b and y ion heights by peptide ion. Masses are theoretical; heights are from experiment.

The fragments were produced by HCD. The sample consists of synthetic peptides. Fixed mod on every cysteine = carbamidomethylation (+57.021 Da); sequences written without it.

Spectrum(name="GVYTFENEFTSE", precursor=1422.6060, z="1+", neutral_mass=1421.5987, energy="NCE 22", data={
    336.140: (1, "y3"),
    421.208: (4, "b4"),
    483.209: (5, "y4"),
    568.277: (5, "b5"),
    612.251: (2, "y5"),
    697.319: (17, "b6"),
    726.294: (30, "y6"),
    811.362: (22, "b7"),
    855.337: (24, "y7"),
    940.405: (99, "b8"),
    1002.405: (19, "y8"),
    1087.473: (100, "b9"),
    1103.453: (20, "y9"),
    1188.521: (91, "b10"),
    1266.516: (24, "y10"),
    1275.553: (39, "b11")
})

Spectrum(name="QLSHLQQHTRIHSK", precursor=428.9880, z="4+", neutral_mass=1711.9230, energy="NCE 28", data={
    147.113: (17, "y1"),
    234.145: (23, "y2"),
    242.150: (5, "b2"),
    293.503: (5, "y7³⁺"),
    329.182: (5, "b3"),
    371.222: (22, "y6²⁺"),
    416.570: (45, "y10³⁺"),
    439.751: (32, "y7²⁺"),
    462.257: (58, "y11³⁺"),
    466.241: (3, "b4"),
    486.754: (20, "b8²⁺"),
    491.267: (100, "y12³⁺"),
    493.936: (8, "b12³⁺"),
    503.781: (31, "y8²⁺"),
    522.946: (77, "b13³⁺"),
    528.962: (32, "y13³⁺"),
    567.810: (43, "y9²⁺"),
    579.325: (14, "b5"),
    624.352: (42, "y10²⁺"),
    692.881: (5, "y11²⁺"),
    707.383: (3, "b6")
})

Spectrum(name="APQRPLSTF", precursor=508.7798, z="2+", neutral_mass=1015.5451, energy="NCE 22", data={
    166.086: (25, "y1"),
    169.097: (9, "b2"),
    267.134: (26, "y2"),
    297.156: (2, "b3"),
    332.200: (2, "b6²⁺"),
    354.166: (7, "y3"),
    375.716: (4, "b7²⁺"),
    424.735: (6, "y7²⁺"),
    426.240: (48, "b8²⁺"),
    453.257: (18, "b4"),
    473.261: (100, "y8²⁺"),
    564.303: (16, "y5"),
    663.394: (20, "b6"),
    720.404: (10, "y6"),
    750.426: (24, "b7"),
    848.462: (21, "y7"),
    851.473: (23, "b8"),
    945.515: (3, "y8")
})

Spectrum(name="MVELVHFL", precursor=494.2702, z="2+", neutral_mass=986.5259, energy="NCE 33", data={
    132.102: (61, "y1"),
    231.116: (45, "b2"),
    279.170: (14, "y2"),
    360.159: (20, "b3"),
    416.229: (100, "y3"),
    515.298: (17, "y4"),
    628.382: (23, "y5"),
    757.424: (77, "y6"),
    856.493: (55, "y7")
})

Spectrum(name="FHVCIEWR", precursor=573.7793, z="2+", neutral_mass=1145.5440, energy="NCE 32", data={
    175.119: (18, "y1"),
    285.135: (94, "b2"),
    361.198: (27, "y2"),
    384.203: (23, "b3"),
    490.241: (6, "y3"),
    500.245: (52, "y7²⁺"),
    544.234: (2, "b4"),
    603.325: (9, "y4"),
    657.318: (2, "b5"),
    763.356: (62, "y5"),
    786.360: (3, "b6"),
    862.424: (100, "y6"),
    999.483: (1, "y7")
})

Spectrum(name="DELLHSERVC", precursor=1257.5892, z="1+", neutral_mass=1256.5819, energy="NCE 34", data={
    179.048: (3, "y1"),
    245.077: (16, "b2"),
    278.117: (3, "y2"),
    358.161: (30, "b3"),
    434.218: (59, "y3"),
    471.245: (8, "b4"),
    563.261: (15, "y4"),
    608.304: (48, "b5"),
    650.293: (20, "y5"),
    695.336: (25, "b6"),
    787.352: (20, "y6"),
    824.378: (14, "b7"),
    900.436: (10, "y7"),
    980.480: (71, "b8"),
    1013.520: (47, "y8"),
    1079.548: (37, "b9"),
    1142.562: (100, "y9")
})

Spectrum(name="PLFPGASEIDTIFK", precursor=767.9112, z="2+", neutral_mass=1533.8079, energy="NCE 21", data={
    211.144: (64, "b2"),
    294.181: (5, "y2"),
    358.213: (100, "b3"),
    455.265: (3, "b4"),
    508.313: (5, "y4"),
    512.287: (2, "b5"),
    583.324: (6, "b6"),
    589.309: (27, "y11²⁺"),
    623.340: (1, "y5"),
    662.843: (88, "y12²⁺"),
    670.356: (1, "b7"),
    719.385: (1, "y13²⁺"),
    736.424: (2, "y6"),
    799.398: (1, "b8"),
    865.467: (2, "y7"),
    952.499: (5, "y8"),
    1023.536: (2, "y9"),
    1027.510: (3, "b10"),
    1080.557: (5, "y10"),
    1177.610: (91, "y11"),
    1241.641: (1, "b12"),
    1324.678: (14, "y12")
})

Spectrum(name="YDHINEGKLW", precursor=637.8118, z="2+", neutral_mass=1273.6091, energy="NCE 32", data={
    205.097: (87, "y1"),
    318.181: (43, "y2"),
    416.156: (100, "b3"),
    479.225: (4, "b8²⁺"),
    498.767: (25, "y8²⁺"),
    503.298: (11, "y4"),
    529.241: (31, "b4"),
    535.767: (31, "b9²⁺"),
    556.280: (12, "y9²⁺"),
    643.283: (22, "b5"),
    746.383: (20, "y6"),
    772.326: (30, "b6"),
    829.348: (33, "b7"),
    859.467: (10, "y7"),
    957.442: (33, "b8"),
    996.526: (7, "y8"),
    1070.526: (9, "b9")
})

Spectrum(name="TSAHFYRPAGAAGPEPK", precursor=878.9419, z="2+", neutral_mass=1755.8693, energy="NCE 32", data={
    147.113: (9, "y1"),
    244.166: (100, "y2"),
    397.183: (17, "b4"),
    470.261: (8, "y4"),
    527.282: (16, "y5"),
    544.251: (10, "b5"),
    598.320: (12, "y6"),
    644.315: (11, "b13²⁺"),
    707.315: (5, "b6"),
    749.383: (10, "y14²⁺"),
    757.363: (36, "b15²⁺"),
    784.902: (5, "y15²⁺"),
    863.416: (10, "b7"),
    894.468: (13, "y10"),
    1050.569: (5, "y11"),
    1159.564: (6, "b11"),
    1213.632: (17, "y12"),
    1230.601: (12, "b12"),
    1287.623: (19, "b13"),
    1360.701: (11, "y13"),
    1513.718: (51, "b15")
})